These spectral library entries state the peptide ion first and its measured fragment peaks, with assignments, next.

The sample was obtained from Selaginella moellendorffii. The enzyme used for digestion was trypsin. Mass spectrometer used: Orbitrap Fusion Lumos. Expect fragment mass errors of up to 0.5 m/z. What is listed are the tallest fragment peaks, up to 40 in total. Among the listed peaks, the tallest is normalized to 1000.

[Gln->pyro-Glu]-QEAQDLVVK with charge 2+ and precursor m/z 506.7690
200.24 ... 114 | 246.27 ... 383 [y2]
312.23 ... 116 [b3] | 345.34 ... 260 [y3]
386.95 ... 359 [y7++] | 440.27 ... 345 [b4]
458.47 ... 115 [y4] | 459.66 ... 89
472.75 ... 110 | 474.24 ... 116
487.10 ... 108 | 488.35 ... 134
489.26 ... 307 | 490.29 ... 107
491.46 ... 141 | 495.26 ... 214
496.36 ... 166 | 497.60 ... 1000 [prec-H2O++]
498.45 ... 706 | 499.55 ... 101
555.39 ... 267 [b5] | 573.55 ... 930 [y5]
574.52 ... 320 [y5 iso1] | 587.45 ... 97
597.66 ... 101 | 619.46 ... 139
630.44 ... 94 | 636.72 ... 118
651.64 ... 115 | 668.45 ... 418 [b6]
669.45 ... 202 [b6 iso1] | 701.64 ... 174 [y6]
749.61 ... 143 [b7-H2O] | 750.51 ... 199 [b7-NH3]
767.57 ... 795 [b7] | 768.50 ... 212 [b7 iso1]
849.56 ... 92 [b8-NH3] | 850.47 ... 119
866.59 ... 985 [b8] | 867.59 ... 351 [b8 iso1]
P(correct): 99%

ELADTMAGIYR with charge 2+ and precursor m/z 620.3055
338.31 ... 441 [y2] | 494.30 ... 251
508.43 ... 670 [y4] | 509.35 ... 221 [y4 iso1]
512.41 ... 349 [b5-H2O] | 513.35 ... 135 [b5-H2O iso1]
530.48 ... 122 [b5] | 579.49 ... 672 [y5]
580.58 ... 195 [y5 iso1] | 590.71 ... 127
592.53 ... 136 | 593.82 ... 120
597.24 ... 128 | 599.14 ... 180
602.53 ... 1000 | 603.62 ... 136
604.84 ... 122 | 608.28 ... 142
608.90 ... 177 | 610.68 ... 375
611.57 ... 671 [prec-H2O++] | 643.47 ... 177 [b6-H2O]
648.47 ... 112 | 661.46 ... 164 [b6]
710.54 ... 475 [y6] | 711.60 ... 158 [y6 iso1]
714.41 ... 361 | 715.34 ... 132
732.52 ... 194 [b7] | 770.54 ... 135
771.56 ... 249 [b8-H2O] | 772.60 ... 141 [b8-H2O iso1]
811.64 ... 263 [y7] | 812.67 ... 169 [y7 iso1]
884.63 ... 387 [b9-H2O] | 902.64 ... 155 [b9]
926.65 ... 246 [y8] | 962.66 ... 180
997.72 ... 482 [y9] | 998.70 ... 160 [y9 iso1]
P(correct): 99%

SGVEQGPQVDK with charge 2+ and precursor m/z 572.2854
373.27 ... 110 [b4] | 452.15 ... 107
500.56 ... 108 [y9++] | 501.40 ... 140 [b5]
504.24 ... 127 | 543.07 ... 97
548.47 ... 152 | 550.52 ... 119
551.46 ... 135 | 553.99 ... 252
555.09 ... 272 | 556.10 ... 85
557.31 ... 135 | 558.48 ... 166 [b6]
559.95 ... 395 | 561.02 ... 277
562.21 ... 171 | 563.23 ... 646 [prec-H2O++]
563.97 ... 1000 | 565.43 ... 188
586.47 ... 214 [y5] | 587.47 ... 91 [y5 iso1]
643.54 ... 655 [y6] | 644.51 ... 210 [y6 iso1]
674.58 ... 102 | 676.55 ... 230
771.62 ... 331 [y7] | 772.60 ... 127 [y7 iso1]
783.62 ... 110 [b8] | 800.65 ... 218
801.68 ... 214 | 872.61 ... 217
882.61 ... 287 [b9] | 883.66 ... 93 [b9 iso1]
900.71 ... 293 [y8] | 901.67 ... 358
902.60 ... 193 | 997.75 ... 130 [b10]
1014.73 ... 138 | 1015.75 ... 99
P(correct): 99%